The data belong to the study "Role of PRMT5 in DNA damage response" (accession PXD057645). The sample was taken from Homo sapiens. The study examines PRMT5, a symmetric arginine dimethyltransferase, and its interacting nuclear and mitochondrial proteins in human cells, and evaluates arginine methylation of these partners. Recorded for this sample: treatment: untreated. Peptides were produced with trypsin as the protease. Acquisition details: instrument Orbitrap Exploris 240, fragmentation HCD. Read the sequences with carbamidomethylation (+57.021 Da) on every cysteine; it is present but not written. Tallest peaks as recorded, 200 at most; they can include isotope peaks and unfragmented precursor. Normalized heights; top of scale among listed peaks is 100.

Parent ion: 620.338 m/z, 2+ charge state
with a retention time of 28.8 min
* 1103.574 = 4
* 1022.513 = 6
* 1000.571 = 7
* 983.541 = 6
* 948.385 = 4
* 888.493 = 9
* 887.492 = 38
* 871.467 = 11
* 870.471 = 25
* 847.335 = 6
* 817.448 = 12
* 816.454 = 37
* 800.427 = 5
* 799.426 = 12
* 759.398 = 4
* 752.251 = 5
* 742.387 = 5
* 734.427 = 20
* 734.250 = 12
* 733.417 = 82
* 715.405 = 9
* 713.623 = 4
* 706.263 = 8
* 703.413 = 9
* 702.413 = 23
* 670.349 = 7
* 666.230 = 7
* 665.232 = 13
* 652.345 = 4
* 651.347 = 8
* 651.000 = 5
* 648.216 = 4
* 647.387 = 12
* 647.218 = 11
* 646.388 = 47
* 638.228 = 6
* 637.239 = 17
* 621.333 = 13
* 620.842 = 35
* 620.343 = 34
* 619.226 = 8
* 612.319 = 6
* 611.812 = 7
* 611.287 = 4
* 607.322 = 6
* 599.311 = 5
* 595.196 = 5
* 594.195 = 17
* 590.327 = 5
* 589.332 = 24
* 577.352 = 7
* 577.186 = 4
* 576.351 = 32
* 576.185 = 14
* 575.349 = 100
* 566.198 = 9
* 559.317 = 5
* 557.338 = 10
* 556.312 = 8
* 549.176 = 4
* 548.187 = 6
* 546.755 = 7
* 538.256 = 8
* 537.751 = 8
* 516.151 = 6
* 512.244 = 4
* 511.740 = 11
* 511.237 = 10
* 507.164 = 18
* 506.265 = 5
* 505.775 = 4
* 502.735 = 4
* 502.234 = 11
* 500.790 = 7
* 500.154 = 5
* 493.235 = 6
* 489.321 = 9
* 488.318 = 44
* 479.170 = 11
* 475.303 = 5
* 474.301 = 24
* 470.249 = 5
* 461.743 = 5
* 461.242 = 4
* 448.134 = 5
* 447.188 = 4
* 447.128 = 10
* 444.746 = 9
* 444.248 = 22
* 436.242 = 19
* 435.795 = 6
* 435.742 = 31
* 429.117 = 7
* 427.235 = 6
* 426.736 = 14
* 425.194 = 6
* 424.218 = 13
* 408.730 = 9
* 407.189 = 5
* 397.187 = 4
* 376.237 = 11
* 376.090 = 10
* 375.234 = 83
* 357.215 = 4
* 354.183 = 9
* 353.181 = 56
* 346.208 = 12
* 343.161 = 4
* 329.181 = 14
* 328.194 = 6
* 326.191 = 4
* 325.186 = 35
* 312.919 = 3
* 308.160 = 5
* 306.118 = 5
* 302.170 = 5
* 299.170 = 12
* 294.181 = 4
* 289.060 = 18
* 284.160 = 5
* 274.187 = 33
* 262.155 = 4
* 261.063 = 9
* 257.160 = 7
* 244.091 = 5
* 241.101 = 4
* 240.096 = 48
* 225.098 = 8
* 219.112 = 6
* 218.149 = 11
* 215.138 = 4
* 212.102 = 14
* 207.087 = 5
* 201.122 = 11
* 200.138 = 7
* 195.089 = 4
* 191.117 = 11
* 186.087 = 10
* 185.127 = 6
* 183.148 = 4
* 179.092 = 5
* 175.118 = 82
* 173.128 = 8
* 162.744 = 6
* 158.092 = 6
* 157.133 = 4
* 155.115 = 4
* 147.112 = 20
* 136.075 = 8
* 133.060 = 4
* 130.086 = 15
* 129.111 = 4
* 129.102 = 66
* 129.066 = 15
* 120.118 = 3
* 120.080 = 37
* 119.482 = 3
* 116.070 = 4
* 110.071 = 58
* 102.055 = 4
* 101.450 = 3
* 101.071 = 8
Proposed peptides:
#1 [Gln->pyro-Glu]-QQIANLDKQAK | 0.99
Modified residues: cyclisation to pyroglutamate on the N-terminus
Formula: C53H90N16O18
Monoisotopic mass: 1238.6619 Da
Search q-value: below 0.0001
Protein: Ubiquitin carboxyl-terminal hydrolase 39 (USP39, Q53GS9)
Protein's organism: Homo sapiens
Precursor neutral mass: 1238.661 Da
Stretches of unproven order: Q1-Q2
Fragment annotation: y1 = 147.11, y2 = 218.15, y3 = 346.21, y4 = 474.30, y5 = 589.33, y6 = 702.41, y7 = 816.45, y7^2 = 408.73, y8 = 887.49, y8^2 = 444.25, y9 = 1000.57, y9^2 = 500.79, b2 = 240.10, b3 = 353.18, b4 = 424.22, b5 = 538.26, b6 = 651.35, b9 = 1022.51, y1-H2O = 129.10, y1-NH3 = 130.09, y2-H2O = 200.14, y2-NH3 = 201.12, y3-H2O = 328.19, y3-NH3 = 329.18, y7-NH3 = 799.43, y8-NH3 = 870.47, y9-NH3 = 983.54, y10-NH3^2 = 556.31, b4-NH3 = 407.19, a2 = 212.10, a3 = 325.19, int(IAN) = 299.17, int(NLD) = 343.16, Q immonium = 101.07, b2+i = 241.10, a3+i = 326.19, b3+i = 354.18, y8^2+i = 444.75, y4+i = 475.30, b6+i = 652.35, y6+i = 703.41, y7-NH3+i = 800.43, y8-NH3+i = 871.47, y8+i = 888.49